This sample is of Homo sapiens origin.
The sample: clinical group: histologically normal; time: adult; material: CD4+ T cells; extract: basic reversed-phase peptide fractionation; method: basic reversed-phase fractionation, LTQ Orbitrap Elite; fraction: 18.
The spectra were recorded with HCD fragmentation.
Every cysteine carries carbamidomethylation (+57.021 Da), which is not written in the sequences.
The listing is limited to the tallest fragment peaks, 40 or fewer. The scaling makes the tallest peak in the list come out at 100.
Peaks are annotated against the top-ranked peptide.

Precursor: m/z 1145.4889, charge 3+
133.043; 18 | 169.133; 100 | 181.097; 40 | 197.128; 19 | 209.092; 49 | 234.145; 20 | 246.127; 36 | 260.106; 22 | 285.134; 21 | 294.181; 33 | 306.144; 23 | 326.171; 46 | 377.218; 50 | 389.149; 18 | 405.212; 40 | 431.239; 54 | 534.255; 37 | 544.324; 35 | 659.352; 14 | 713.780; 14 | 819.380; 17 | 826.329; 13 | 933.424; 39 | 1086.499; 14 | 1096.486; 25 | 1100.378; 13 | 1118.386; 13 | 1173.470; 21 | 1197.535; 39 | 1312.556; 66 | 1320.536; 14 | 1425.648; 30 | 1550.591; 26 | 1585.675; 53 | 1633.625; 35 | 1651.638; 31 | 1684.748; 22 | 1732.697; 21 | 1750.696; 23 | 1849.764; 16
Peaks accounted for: {"294.181": "y2", "431.239": "y3", "544.324": "y4", "659.352": "y5", "819.380": "y6", "933.424": "y7", "1096.486": "y8", "1197.535": "y9", "1312.556": "y10", "1425.648": "y11", "1585.675": "y12", "1684.748": "y13", "209.092": "b2", "306.144": "b3", "405.212": "b4", "534.255": "b5", "1173.470": "b10", "1320.536": "b11", "1550.591": "b13", "1651.638": "b14", "826.329": "b14++", "1750.696": "b15", "1849.764": "b16", "1633.625": "b14-H2O", "1732.697": "b15-H2O", "181.097": "a2", "377.218": "a4", "169.133": "internal-PV-CO", "197.128": "internal-PV", "260.106": "internal-VC", "285.134": "internal-HF", "326.171": "internal-PVE", "389.149": "internal-CLD", "133.043": "immonium C(cam)"}
Plausible peptides:
1. [Gln->pyro-Glu]-QPPVEEEDEHFDDTVVCLDTYNCDLHFK	99%
Elemental formula: C149H212N36O54S2 | Calculated monoisotopic mass: 3433.4391 Da | Explained intensity: 91% | Protein's organism: Homo sapiens | Precursor neutral mass: 3433.445 Da